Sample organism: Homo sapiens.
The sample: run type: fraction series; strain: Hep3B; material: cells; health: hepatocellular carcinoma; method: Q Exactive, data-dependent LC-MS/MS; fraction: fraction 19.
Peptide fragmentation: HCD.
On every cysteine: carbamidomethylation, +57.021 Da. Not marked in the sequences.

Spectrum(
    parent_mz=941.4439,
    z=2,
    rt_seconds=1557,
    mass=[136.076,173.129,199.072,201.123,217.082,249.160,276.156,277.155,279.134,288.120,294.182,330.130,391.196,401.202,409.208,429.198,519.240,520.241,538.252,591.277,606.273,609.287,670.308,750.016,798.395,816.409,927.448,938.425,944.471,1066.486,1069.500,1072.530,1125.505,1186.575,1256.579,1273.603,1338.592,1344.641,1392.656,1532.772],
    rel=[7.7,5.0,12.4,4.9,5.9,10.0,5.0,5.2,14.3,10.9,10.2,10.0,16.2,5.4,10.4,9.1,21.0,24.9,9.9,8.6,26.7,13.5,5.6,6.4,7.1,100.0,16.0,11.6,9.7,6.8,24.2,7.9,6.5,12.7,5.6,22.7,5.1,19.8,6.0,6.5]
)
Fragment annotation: 276.156 y(2) +EK, 519.240 y(5) +GGE, 606.273 y(6) +S, 816.409 y(8) +PL, 944.471 y(9) +Q, 1072.530 y(10) +Q, 1186.575 y(11) +N, 1273.603 y(12) +S, 1344.641 y(13) +A, 409.208 b(4), 538.252 b(5) +E, 609.287 b(6) +A, 938.425 b(9) +SNQ, 1066.486 b(10) +Q, 798.395 y(8)-18, 927.448 y(9)-17, 1256.579 y(12)-17, 391.196 b(4)-18, 520.241 b(5)-18, 591.277 b(6)-18, 294.182 a(3), 173.129 LS-28 internal, 199.072 SE-18 internal, 201.123 LS internal, 217.082 SE internal, 288.120 SEA internal, 401.202 LSEA internal
Interpretation: (pyro)-QPLSEASNQQPLSGGEEK - 0.99
Modified residues: cyclisation to pyroglutamate on the N-terminus; Calculated monoisotopic mass: 1880.8752 Da; Error: -1.0 ppm; Explained intensity: 78%; Bond coverage: 10 of 17; Neutral mass: 1880.873 Da